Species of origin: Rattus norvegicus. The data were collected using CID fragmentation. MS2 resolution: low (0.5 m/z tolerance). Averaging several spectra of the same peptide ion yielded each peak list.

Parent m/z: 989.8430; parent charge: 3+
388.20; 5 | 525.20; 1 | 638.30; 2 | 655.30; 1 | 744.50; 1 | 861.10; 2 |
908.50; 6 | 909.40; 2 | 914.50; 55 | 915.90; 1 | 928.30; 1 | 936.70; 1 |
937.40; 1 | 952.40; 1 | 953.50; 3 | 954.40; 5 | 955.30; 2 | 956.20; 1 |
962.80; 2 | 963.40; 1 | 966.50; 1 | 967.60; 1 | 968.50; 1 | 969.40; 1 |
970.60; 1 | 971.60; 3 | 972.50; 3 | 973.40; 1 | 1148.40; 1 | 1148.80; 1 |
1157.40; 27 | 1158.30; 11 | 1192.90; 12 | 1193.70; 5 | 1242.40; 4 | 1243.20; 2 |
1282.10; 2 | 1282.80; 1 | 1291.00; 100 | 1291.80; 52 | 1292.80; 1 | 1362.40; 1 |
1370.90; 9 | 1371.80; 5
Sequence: LNC(+57.02)PVAPTLFLEFHGSQQALAEQLQR
Conf.: very likely, 90%
Could also be: -
Elemental formula: C132H207N37O39S; Calculated monoisotopic mass: 2966.5073 Da; Intensity explained: 62%; Residues the ladder does not order: L1-N2, P7-R26
Ions assigned: {"y23 2+": 1291.00, "y24 3+": 914.50, "y20 2+": 1157.40, "y21 2+": 1192.90, "y24 2+": 1370.90, "b3": 388.20, "y22 2+": 1242.40, "y23 3+": 861.10}